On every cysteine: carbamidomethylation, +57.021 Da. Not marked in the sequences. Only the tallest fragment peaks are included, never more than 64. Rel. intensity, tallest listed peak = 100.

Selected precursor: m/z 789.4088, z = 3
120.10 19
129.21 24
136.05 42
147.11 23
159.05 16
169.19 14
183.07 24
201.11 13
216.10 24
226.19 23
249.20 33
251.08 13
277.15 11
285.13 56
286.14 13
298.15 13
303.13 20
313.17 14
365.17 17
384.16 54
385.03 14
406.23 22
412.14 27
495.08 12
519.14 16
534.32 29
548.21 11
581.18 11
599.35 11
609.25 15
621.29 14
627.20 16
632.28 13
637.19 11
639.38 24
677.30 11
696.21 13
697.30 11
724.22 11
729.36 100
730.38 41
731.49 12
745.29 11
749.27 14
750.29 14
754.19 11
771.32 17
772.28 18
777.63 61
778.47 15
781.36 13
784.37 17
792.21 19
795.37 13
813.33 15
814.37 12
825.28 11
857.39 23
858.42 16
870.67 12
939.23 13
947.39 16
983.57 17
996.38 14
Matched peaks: {"406.23": "y4", "632.28": "y6 +LL", "729.36": "y7 +P", "857.39": "y8 +Q", "621.29": "y12 2+", "777.63": "y16 2+", "870.67": "y17 2+ +W", "216.10": "b2 +SQ", "303.13": "b3 +S", "813.33": "b8", "285.13": "b3-H2O", "384.16": "b4-H2O", "795.37": "b8-H2O", "599.35": "a7", "159.05": "W immonium", "385.03": "b4-H2O 13C", "730.38": "y7 13C", "858.42": "y8 13C"}
Top candidate: SQSVPGAWPGASPLSSQPLLGSSR (high)
Monoisotopic mass: 2365.2026 Da
Explained intensity: 41%
Source protein: Tensin-1 (Tns1, E9Q0S6)
Protein's organism: Mus musculus
Precursor neutral mass: 2365.205 Da
Order not shown by the fragments: S1-Q2, V4-A7, P9-S12, P13-S16, G21-R24

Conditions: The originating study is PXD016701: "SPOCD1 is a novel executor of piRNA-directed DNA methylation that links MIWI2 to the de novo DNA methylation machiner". The sample material stems from Mus musculus. Experimental condition: material: foetal testis; time: embryonic day 16.5; genotype: Spocd1 HA-tagged (Spocd1HA/+); treatment: benzonase; extract: anti-HA immunoprecipitation. Cleavage enzyme: trypsin. Acquired on Orbitrap Fusion Lumos with HCD. Expect fragment mass errors of up to 0.5 m/z.